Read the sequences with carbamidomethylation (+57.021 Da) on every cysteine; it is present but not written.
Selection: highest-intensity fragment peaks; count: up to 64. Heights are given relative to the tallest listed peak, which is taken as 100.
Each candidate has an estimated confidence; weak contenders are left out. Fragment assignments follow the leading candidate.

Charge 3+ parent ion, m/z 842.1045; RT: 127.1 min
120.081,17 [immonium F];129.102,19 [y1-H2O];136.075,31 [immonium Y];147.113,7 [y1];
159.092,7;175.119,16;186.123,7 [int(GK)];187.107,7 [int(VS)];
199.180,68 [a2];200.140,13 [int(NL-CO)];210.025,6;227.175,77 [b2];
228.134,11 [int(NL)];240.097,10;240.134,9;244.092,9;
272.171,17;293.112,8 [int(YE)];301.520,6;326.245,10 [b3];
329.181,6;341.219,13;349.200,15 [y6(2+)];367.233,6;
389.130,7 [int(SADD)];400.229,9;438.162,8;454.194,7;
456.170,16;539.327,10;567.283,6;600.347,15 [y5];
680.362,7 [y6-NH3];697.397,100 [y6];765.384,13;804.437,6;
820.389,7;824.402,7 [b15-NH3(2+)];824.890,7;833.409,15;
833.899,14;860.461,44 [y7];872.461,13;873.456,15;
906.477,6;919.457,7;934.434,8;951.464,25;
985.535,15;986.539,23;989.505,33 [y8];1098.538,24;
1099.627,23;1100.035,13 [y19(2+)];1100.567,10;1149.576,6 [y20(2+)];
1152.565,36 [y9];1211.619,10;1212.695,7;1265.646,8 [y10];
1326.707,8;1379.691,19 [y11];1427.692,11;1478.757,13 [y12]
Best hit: LLVSADDFGKVNLYEYPS[+27.9949]IQPK
Confidence in the match: moderate, 70%
Close rivals: none

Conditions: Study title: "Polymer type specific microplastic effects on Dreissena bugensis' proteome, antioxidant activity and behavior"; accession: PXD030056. The sample under study is from Dreissena rostriformis bugensis. Conditions of this sample: material: digestive gland. Protease for the digest: trypsin. The measurements were made on Q Exactive HF-X.